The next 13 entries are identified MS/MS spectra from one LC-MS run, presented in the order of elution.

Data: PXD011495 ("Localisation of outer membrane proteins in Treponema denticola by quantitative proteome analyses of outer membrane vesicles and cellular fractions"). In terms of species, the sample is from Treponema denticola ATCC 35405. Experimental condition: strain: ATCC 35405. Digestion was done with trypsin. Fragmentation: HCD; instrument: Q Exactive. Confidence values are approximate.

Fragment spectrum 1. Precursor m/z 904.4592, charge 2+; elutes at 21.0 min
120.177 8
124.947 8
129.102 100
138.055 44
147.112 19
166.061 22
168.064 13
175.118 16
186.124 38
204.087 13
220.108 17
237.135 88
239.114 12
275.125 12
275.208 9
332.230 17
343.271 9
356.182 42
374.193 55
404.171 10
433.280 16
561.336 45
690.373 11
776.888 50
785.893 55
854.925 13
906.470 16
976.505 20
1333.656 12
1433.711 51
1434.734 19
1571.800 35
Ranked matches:
1) VHHTNEIAQSEGATGKK as its M+1 isotope, secure
Calculated monoisotopic mass: 1805.9020 Da
Share of listed intensity explained: 72%
From protein: Cysteine--tRNA ligase (cysS, Q73RJ6)
Protein positions: 246-262
Measured neutral mass: 1806.904 Da (M+1 peak)
Stretches of unproven order: V1-H2, T4-I7, A8-S10, G12-A13
Ions assigned:
m/z 147.112: y1 +K
m/z 275.208: y2 +K
m/z 332.230: y3 +G
m/z 433.280: y4 +T
m/z 561.336: y6 +GA
m/z 690.373: y7 +E
m/z 976.505: y10 +AQS
m/z 1433.711: y14
m/z 785.893: y15^2 +H
m/z 237.135: b2 +VH
m/z 374.193: b3 +H
m/z 129.102: y1-H2O
m/z 776.888: y15-H2O^2
m/z 356.182: b3-H2O
m/z 186.124: int. GK
m/z 239.114: int. HT
m/z 275.125: int. HH

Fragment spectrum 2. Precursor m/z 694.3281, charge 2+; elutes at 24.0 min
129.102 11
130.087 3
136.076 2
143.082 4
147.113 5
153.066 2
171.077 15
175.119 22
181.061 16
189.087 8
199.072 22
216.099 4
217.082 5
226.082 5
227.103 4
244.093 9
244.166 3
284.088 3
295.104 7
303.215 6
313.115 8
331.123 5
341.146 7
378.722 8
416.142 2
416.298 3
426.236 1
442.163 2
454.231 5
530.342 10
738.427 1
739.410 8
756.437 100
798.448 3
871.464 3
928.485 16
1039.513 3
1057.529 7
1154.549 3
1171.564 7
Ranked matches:
1) (+42.01)-SSNEGDPENIKR, probable
Calculated monoisotopic mass: 1386.6375 Da
Share of listed intensity explained: 78%
From protein: Oligopeptidase F (pepF, Q73JD6)
Protein positions: 105-116
Measured neutral mass: 1386.642 Da
Stretches of unproven order: S1-S2, P7-E8
Ions assigned:
m/z 175.119: y1 +R
m/z 303.215: y2 +K
m/z 416.298: y3 +I
m/z 530.342: y4 +N
m/z 756.437: y6 +PE
m/z 378.722: y6^2
m/z 871.464: y7 +D
m/z 928.485: y8 +G
m/z 1057.529: y9 +E
m/z 1171.564: y10 +N
m/z 217.082: b2 +(+42.01)-SS
m/z 331.123: b3 +N
m/z 738.427: y6-H2O
m/z 739.410: y6-NH3
m/z 1039.513: y9-H2O
m/z 1154.549: y10-NH3
m/z 199.072: b2-H2O
m/z 313.115: b3-H2O
m/z 189.087: a2
m/z 216.099: int. NE-CO
m/z 226.082: int. NE-H2O
m/z 227.103: int. PE
m/z 244.093: int. NE
m/z 341.146: int. PEN
m/z 416.142: int. NEGD
m/z 454.231: int. PENI

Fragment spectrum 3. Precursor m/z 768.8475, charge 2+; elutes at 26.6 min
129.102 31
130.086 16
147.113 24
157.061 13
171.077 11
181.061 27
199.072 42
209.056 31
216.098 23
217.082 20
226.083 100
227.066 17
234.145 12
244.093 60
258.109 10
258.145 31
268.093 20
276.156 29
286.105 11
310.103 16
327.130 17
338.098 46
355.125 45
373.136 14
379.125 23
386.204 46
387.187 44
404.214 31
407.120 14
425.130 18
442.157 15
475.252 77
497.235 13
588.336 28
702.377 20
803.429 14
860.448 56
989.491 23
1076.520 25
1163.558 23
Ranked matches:
1) ENESSEGTNLAQEK as its M+1 isotope, secure
Calculated monoisotopic mass: 1534.6747 Da
Share of listed intensity explained: 76%
From protein: Lipoprotein, putative (TDE_1404, Q73MV3)
Protein positions: 183-196
Measured neutral mass: 1535.680 Da (M+1 peak)
Stretches of unproven order: E1-N2
Ions assigned:
m/z 147.113: y1 +K
m/z 276.156: y2 +E
m/z 404.214: y3 +Q
m/z 475.252: y4 +A
m/z 588.336: y5 +L
m/z 702.377: y6 +N
m/z 803.429: y7 +T
m/z 860.448: y8 +G
m/z 989.491: y9 +E
m/z 1076.520: y10 +S
m/z 1163.558: y11 +S
m/z 244.093: b2 +EN
m/z 373.136: b3 +E
m/z 129.102: y1-H2O
m/z 130.086: y1-NH3
m/z 258.145: y2-H2O
m/z 386.204: y3-H2O
m/z 387.187: y3-NH3
m/z 226.083: b2-H2O
m/z 227.066: b2-NH3
m/z 355.125: b3-H2O
m/z 442.157: b4-H2O
m/z 216.098: a2
m/z 199.072: int. ES-H2O
m/z 217.082: int. ES
m/z 258.109: int. QE

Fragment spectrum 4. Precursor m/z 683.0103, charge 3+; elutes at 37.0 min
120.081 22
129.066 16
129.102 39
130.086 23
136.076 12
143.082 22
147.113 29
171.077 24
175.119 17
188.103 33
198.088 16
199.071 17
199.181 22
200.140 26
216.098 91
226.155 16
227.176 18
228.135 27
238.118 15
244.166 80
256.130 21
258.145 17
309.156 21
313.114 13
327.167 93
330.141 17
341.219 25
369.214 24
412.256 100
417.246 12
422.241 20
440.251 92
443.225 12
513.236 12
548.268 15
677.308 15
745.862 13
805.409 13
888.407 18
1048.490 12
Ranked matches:
1) NTNLLLNNTNEKESNAEK as its M+1 isotope, secure
Calculated monoisotopic mass: 2045.0025 Da
Share of listed intensity explained: 35%
From protein: Pallilysin beta barrel domain-containing protein (TDE_0840, Q73PF9)
Protein positions: 373-390
Measured neutral mass: 2046.009 Da (M+1 peak)
Stretches of unproven order: N1-T2, L6-T9, N10-E11, S14-E17
Ions assigned:
m/z 147.113: y1 +K
m/z 548.268: y5
m/z 677.308: y6 +E
m/z 805.409: y7 +K
m/z 1048.490: y9 +NE
m/z 745.862: y13^2
m/z 216.098: b2 +NT
m/z 330.141: b3 +N
m/z 443.225: b4 +L
m/z 129.102: y1-H2O
m/z 130.086: y1-NH3
m/z 258.145: y2-H2O
m/z 198.088: b2-H2O
m/z 199.071: b2-NH3
m/z 313.114: b3-NH3
m/z 188.103: a2
m/z 341.219: int. NLL

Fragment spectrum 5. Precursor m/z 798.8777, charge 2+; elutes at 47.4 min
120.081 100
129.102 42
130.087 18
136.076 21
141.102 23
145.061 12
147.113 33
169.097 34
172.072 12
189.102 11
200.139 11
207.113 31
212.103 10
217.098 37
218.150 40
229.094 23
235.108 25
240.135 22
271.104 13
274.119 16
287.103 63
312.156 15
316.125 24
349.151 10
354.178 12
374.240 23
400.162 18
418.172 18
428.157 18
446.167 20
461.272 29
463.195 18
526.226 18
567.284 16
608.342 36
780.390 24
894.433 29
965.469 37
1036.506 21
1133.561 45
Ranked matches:
1) FSGGNPAANGDFSGVAK as its M+1 isotope, secure
Calculated monoisotopic mass: 1594.7376 Da
Share of listed intensity explained: 83%
From protein: TldD/PmbA family protein (TDE_1292, Q73N63)
Protein positions: 361-377
Measured neutral mass: 1595.741 Da (M+1 peak)
Stretches of unproven order: F1-S2, G10-D11, G14-V15
Ions assigned:
m/z 147.113: y1 +K
m/z 218.150: y2 +A
m/z 374.240: y4 +GV
m/z 461.272: y5 +S
m/z 608.342: y6 +F
m/z 780.390: y8 +GD
m/z 894.433: y9 +N
m/z 965.469: y10 +A
m/z 1036.506: y11 +A
m/z 1133.561: y12 +P
m/z 567.284: y12^2
m/z 235.108: b2 +FS
m/z 349.151: b4 +GG
m/z 463.195: b5 +N
m/z 129.102: y1-H2O
m/z 130.087: y1-NH3
m/z 200.139: y2-H2O
m/z 217.098: b2-H2O
m/z 274.119: b3-H2O
m/z 446.167: b5-NH3
m/z 207.113: a2
m/z 141.102: int. PA-CO
m/z 145.061: int. SG
m/z 169.097: int. PA
m/z 172.072: int. GN
m/z 212.103: int. NP
m/z 229.094: int. GGN
m/z 240.135: int. PAA
m/z 316.125: int. SGGN
m/z 354.178: int. NPAA
m/z 526.226: int. PAANGD
m/z 120.081: imm. F

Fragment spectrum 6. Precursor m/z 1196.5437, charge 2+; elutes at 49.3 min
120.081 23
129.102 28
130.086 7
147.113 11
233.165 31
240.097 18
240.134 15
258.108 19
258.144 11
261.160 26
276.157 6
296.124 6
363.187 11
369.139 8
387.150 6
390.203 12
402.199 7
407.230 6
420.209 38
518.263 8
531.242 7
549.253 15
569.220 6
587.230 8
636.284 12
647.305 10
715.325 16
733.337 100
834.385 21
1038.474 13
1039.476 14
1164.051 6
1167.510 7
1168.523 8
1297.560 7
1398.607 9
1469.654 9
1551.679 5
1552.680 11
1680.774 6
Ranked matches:
1) FLEQEKM(+15.99)ATEEGFTPSEGSEK as its M+2 isotope, secure
Calculated monoisotopic mass: 2389.0631 Da
Share of listed intensity explained: 88%
From protein: Flagellar filament outer layer protein (flaA, Q73M00)
Protein positions: 326-346
Measured neutral mass: 2391.073 Da (M+2 peak)
Stretches of unproven order: F1-L2, K6-E10, G12-F13
Ions assigned:
m/z 147.113: y1 +K
m/z 276.157: y2 +E
m/z 363.187: y3 +S
m/z 420.209: y4 +G
m/z 549.253: y5 +E
m/z 636.284: y6 +S
m/z 733.337: y7 +P
m/z 834.385: y8 +T
m/z 1038.474: y10 +GF
m/z 1167.510: y11 +E
m/z 261.160: b2 +FL
m/z 390.203: b3 +E
m/z 518.263: b4 +Q
m/z 647.305: b5 +E
m/z 129.102: y1-H2O
m/z 130.086: y1-NH3
m/z 258.144: y2-H2O
m/z 402.199: y4-H2O
m/z 531.242: y5-H2O
m/z 715.325: y7-H2O
m/z 1551.679: y15-CH4SO
m/z 233.165: a2
m/z 240.097: int. EQ-H2O
m/z 258.108: int. EQ
m/z 369.139: int. EQE-H2O
m/z 387.150: int. EQE
m/z 587.230: int. PSEGSE
m/z 120.081: imm. F
m/z 1039.476: y10+i
m/z 1168.523: y11+i
m/z 1552.680: y15-CH4SO+i

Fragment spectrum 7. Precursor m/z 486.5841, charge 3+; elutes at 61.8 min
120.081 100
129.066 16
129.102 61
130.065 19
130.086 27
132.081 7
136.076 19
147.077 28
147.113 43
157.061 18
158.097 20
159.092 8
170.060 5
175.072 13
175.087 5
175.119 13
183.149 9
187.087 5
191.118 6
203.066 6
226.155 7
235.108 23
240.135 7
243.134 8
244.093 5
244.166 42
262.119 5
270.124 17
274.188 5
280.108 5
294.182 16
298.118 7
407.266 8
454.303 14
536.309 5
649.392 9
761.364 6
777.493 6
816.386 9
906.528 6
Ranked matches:
1) SSDFNEKLELFK as its M+1 isotope, secure
Calculated monoisotopic mass: 1455.7246 Da
Share of listed intensity explained: 57%
From protein: Bacterial extracellular solute-binding protein, family 5 (TDE_2756, Q73J20)
Protein positions: 479-490
Measured neutral mass: 1456.730 Da (M+1 peak)
Stretches of unproven order: D3-N5
Ions assigned:
m/z 147.113: y1 +K
m/z 294.182: y2 +F
m/z 407.266: y3 +L
m/z 536.309: y4 +E
m/z 649.392: y5 +L
m/z 777.493: y6 +K
m/z 906.528: y7 +E
m/z 175.072: b2 +SS
m/z 129.102: y1-H2O
m/z 130.086: y1-NH3
m/z 157.061: b2-H2O
m/z 147.077: a2
m/z 203.066: int. SD
m/z 243.134: int. LE
m/z 244.093: int. NE
m/z 262.119: int. FN
m/z 120.081: imm. F

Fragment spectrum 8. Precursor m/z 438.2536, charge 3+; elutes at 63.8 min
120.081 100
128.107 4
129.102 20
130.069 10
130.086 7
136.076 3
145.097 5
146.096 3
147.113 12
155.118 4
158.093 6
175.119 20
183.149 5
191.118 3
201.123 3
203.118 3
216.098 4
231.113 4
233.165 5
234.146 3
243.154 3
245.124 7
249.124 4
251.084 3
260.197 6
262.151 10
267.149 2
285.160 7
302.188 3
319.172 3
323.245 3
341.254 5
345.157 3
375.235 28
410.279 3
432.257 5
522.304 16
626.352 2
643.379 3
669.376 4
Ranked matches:
1) KLVSTNFFLSR as its M+1 isotope, secure
Calculated monoisotopic mass: 1310.7347 Da
Share of listed intensity explained: 62%
From protein: Adenylate cyclase, putative (TDE_1986, Q73L79)
Protein positions: 124-134
Measured neutral mass: 1311.739 Da (M+1 peak)
Stretches of unproven order: K1-V3, S4-N6
Ions assigned:
m/z 175.119: y1 +R
m/z 262.151: y2 +S
m/z 375.235: y3 +L
m/z 522.304: y4 +F
m/z 669.376: y5 +F
m/z 341.254: b3 +KLV
m/z 643.379: b6 +STN
m/z 158.093: y1-NH3
m/z 245.124: y2-NH3
m/z 323.245: b3-H2O
m/z 410.279: b4-H2O
m/z 626.352: b6-NH3
m/z 201.123: int. LS
m/z 216.098: int. TN
m/z 120.081: imm. F

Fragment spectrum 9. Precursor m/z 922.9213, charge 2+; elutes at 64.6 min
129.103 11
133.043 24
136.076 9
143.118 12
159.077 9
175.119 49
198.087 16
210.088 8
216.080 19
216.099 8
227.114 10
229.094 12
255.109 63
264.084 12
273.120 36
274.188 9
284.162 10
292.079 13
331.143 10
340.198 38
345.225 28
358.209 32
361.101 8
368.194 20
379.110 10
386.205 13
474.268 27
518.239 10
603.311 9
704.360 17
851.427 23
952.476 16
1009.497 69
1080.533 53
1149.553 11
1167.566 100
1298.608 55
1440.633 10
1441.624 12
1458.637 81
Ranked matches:
1) GGTGIC(+57.02)MSAGTFTEEAVR as its M+1 isotope, secure
Calculated monoisotopic mass: 1842.8240 Da
Share of listed intensity explained: 86%
From protein: TPR domain protein (TDE_2672, Q73JA3)
Protein positions: 406-423
Measured neutral mass: 1843.828 Da (M+1 peak)
Stretches of unproven order: G1-T3
Ions assigned:
m/z 175.119: y1 +R
m/z 274.188: y2 +V
m/z 345.225: y3 +A
m/z 474.268: y4 +E
m/z 603.311: y5 +E
m/z 704.360: y6 +T
m/z 851.427: y7 +F
m/z 952.476: y8 +T
m/z 1009.497: y9 +G
m/z 1080.533: y10 +A
m/z 1167.566: y11 +S
m/z 1298.608: y12 +M
m/z 1458.637: y13 +C(+57.02)
m/z 216.099: b3 +GGT
m/z 273.120: b4 +G
m/z 386.205: b5 +I
m/z 1149.553: y11-H2O
m/z 1440.633: y13-H2O
m/z 1441.624: y13-NH3
m/z 198.087: b3-H2O
m/z 255.109: b4-H2O
m/z 368.194: b5-H2O
m/z 358.209: a5
m/z 159.077: int. GT
m/z 264.084: int. C(+57.02)M-CO
m/z 292.079: int. C(+57.02)M
m/z 331.143: int. GIC(+57.02)
m/z 361.101: int. C(+57.02)MS-H2O
m/z 379.110: int. C(+57.02)MS
m/z 133.043: imm. C(cam)

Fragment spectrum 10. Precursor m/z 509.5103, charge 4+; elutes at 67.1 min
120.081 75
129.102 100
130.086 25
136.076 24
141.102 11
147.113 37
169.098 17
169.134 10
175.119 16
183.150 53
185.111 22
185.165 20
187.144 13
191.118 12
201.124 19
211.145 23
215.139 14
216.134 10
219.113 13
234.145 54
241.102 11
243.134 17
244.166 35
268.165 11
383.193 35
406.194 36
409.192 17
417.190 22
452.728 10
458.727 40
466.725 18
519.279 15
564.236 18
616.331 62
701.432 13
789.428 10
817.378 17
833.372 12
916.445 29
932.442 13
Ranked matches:
1) MAHHSPVGVIELM(+15.99)PIGDSK as its M+1 isotope, probable
Calculated monoisotopic mass: 2033.0074 Da
Share of listed intensity explained: 50%
From protein: Ornithine cyclodeaminase (arcB, Q73J22)
Protein positions: 48-66
Measured neutral mass: 2034.012 Da (M+1 peak)
Stretches of unproven order: M1-S5, P6-G8, I10-M13, G16-D17
Ions assigned:
m/z 147.113: y1 +K
m/z 234.145: y2 +S
m/z 406.194: y4 +GD
m/z 519.279: y5 +I
m/z 616.331: y6 +P
m/z 564.236: b5
m/z 817.378: b8 +PVG
m/z 409.192: b8^2
m/z 916.445: b9 +V
m/z 458.727: b9^2
m/z 129.102: y1-H2O
m/z 130.086: y1-NH3
m/z 216.134: y2-H2O
m/z 268.165: int. PIG
m/z 383.193: int. PIGD

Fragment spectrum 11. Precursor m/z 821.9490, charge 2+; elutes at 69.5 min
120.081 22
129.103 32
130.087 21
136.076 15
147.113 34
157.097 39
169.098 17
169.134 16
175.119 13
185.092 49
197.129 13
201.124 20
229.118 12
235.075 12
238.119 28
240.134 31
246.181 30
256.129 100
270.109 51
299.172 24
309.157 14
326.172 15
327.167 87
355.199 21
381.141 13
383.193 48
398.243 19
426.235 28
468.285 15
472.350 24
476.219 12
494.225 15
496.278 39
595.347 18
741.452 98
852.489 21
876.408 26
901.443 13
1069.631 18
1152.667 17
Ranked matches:
1) SPAAVM(+15.99)SLQPGDLIVK as its M+1 isotope, secure
Calculated monoisotopic mass: 1640.8807 Da
Share of listed intensity explained: 84%
From protein: Trypsin domain/PDZ domain protein (TDE_2300, Q73KB9)
Protein positions: 437-452
Measured neutral mass: 1641.883 Da (M+1 peak)
Stretches of unproven order: S1-P2, S7-Q9, P10-D12
Ions assigned:
m/z 147.113: y1 +K
m/z 246.181: y2 +V
m/z 472.350: y4 +LI
m/z 741.452: y7 +PGD
m/z 1069.631: y10 +SLQ
m/z 185.092: b2 +SP
m/z 256.129: b3 +A
m/z 327.167: b4 +A
m/z 426.235: b5 +V
m/z 901.443: b9
m/z 129.103: y1-H2O
m/z 130.087: y1-NH3
m/z 852.489: y8-NH3
m/z 1152.667: y11-CH4SO
m/z 238.119: b3-H2O
m/z 309.157: b4-H2O
m/z 157.097: a2
m/z 299.172: a4
m/z 398.243: a5
m/z 169.098: int. PA
m/z 201.124: int. SL
m/z 229.118: int. DL
m/z 235.075: int. M(+15.99)S
m/z 240.134: int. PAA
m/z 270.109: int. PGD
m/z 383.193: int. PGDL
m/z 476.219: int. M(+15.99)SLQ
m/z 496.278: int. PGDLI
m/z 595.347: int. PGDLIV

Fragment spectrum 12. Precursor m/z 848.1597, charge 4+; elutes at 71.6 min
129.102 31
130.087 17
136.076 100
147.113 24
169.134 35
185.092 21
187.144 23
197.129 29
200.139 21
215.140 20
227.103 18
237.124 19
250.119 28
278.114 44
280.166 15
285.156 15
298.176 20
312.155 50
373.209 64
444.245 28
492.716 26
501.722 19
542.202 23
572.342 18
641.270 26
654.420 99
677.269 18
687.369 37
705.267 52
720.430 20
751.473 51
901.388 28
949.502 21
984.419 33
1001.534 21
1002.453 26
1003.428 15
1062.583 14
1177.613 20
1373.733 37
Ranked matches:
1) M(+15.99)EGAHYPVTITTYNYAGEPVDLTFEKAPEK as its M+2 isotope, probable
Calculated monoisotopic mass: 3386.6017 Da
Share of listed intensity explained: 76%
From protein: Iron compound ABC transporter, periplasmic iron compound-binding protein, putative (TDE_0758, Q73PN9)
Protein positions: 38-67
Measured neutral mass: 3388.610 Da (M+2 peak)
Stretches of unproven order: M1-H5, P7-V8, I10-E18, P19-V20, T23-E25, P28-E29
Ions assigned:
m/z 147.113: y1 +K
m/z 373.209: y3 +PE
m/z 444.245: y4 +A
m/z 572.342: y5 +K
m/z 949.502: y8 +TFE
m/z 1062.583: y9 +L
m/z 1177.613: y10 +D
m/z 1373.733: y12 +PV
m/z 687.369: y12^2
m/z 542.202: b5
m/z 705.267: b6 +Y
m/z 901.388: b8 +PV
m/z 501.722: b9^2 +T
m/z 129.102: y1-H2O
m/z 130.087: y1-NH3
m/z 641.270: b6-CH4SO
m/z 984.419: b9-H2O
m/z 492.716: b9-H2O^2
m/z 677.269: a6
m/z 169.134: int. PV-CO
m/z 187.144: int. TI-CO
m/z 197.129: int. PV
m/z 200.139: int. KA
m/z 215.140: int. TI
m/z 227.103: int. EP
m/z 250.119: int. YN-CO
m/z 278.114: int. YN
m/z 280.166: int. PVT-H2O
m/z 298.176: int. PVT
m/z 312.155: int. PVD
m/z 136.076: imm. Y

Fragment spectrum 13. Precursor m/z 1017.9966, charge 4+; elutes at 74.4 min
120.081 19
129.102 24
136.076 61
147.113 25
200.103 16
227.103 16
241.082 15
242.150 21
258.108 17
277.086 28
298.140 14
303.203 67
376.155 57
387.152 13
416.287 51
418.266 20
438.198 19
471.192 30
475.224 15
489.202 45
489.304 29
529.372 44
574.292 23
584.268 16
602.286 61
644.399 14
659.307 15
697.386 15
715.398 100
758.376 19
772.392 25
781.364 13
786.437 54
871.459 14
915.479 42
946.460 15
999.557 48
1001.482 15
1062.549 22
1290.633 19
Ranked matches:
1) M(+15.99)EVVKDVEKDSNGNIQAQLQEEYLNNFEAPEAGTIK as its M+2 isotope, probable
Calculated monoisotopic mass: 4065.9477 Da
Share of listed intensity explained: 57%
From protein: Cytidylate kinase (cmk, Q73KY7)
Protein positions: 241-276
Measured neutral mass: 4067.957 Da (M+2 peak)
Stretches of unproven order: M1-E2, K5-E8, K9-N14, I15-Q18, L19-L24, P30-E31, G33-I35
Ions assigned:
m/z 147.113: y1 +K
m/z 418.266: y4 +GTI
m/z 489.304: y5 +A
m/z 715.398: y7 +PE
m/z 786.437: y8 +A
m/z 915.479: y9 +E
m/z 1062.549: y10 +F
m/z 1290.633: y12 +NN
m/z 277.086: b2 +M(+15.99)E
m/z 376.155: b3 +V
m/z 475.224: b4 +V
m/z 946.460: b8
m/z 781.364: b14^2
m/z 1001.482: b18^2
m/z 129.102: y1-H2O
m/z 697.386: y7-H2O
m/z 200.103: int. QA
m/z 227.103: int. PE
m/z 242.150: int. IQ
m/z 258.108: int. QE
m/z 298.140: int. EAP
m/z 387.152: int. QEE
m/z 120.081: imm. F
m/z 136.076: imm. Y